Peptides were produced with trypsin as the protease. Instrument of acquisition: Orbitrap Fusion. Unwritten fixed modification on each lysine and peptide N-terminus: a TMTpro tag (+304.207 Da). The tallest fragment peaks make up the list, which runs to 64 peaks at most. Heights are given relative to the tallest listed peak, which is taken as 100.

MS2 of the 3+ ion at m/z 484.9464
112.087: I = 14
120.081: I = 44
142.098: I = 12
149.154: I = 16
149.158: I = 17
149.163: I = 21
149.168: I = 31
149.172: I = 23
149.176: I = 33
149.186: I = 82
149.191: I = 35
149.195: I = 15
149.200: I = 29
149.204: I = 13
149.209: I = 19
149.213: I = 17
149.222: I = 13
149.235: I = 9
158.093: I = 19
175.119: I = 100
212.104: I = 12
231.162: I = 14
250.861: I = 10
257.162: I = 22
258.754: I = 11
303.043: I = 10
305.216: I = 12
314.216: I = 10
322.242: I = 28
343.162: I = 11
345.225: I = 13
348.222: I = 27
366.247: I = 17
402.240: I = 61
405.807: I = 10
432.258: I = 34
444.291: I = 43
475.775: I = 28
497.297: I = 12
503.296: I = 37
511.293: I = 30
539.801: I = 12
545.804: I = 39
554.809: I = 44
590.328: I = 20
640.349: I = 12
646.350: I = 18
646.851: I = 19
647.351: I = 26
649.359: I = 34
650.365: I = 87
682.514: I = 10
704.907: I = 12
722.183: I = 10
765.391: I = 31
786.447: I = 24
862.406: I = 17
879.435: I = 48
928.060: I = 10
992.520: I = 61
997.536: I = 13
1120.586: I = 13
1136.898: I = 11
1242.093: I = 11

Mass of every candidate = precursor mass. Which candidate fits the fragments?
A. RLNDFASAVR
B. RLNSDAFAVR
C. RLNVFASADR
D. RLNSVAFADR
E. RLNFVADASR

Final answer: A, RLNDFASAVR. Matched fragment ions of the b and y series: 14 for A, 8 for B, 5 for C, 5 for D and 5 for E.

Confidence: 99%
Marked peaks: 112.087 is imm R-NH3, 120.081 is imm F, 158.093 is y1-NH3, 175.119 is y1, 231.162 is b1 2+, 257.162 is y2-NH3, 305.216 is tag ion, 343.162 is int(LND), 345.225 is y3, 402.240 is b4 2+, 432.258 is y4, 475.775 is b5 2+, 503.296 is y5, 511.293 is b6 2+, 545.804 is b7-H2O 2+, 554.809 is b7 2+, 590.328 is b8 2+, 650.365 is y6, 765.391 is y7, 786.447 is b4-NH3, 862.406 is y8-NH3, 879.435 is y8, 992.520 is y9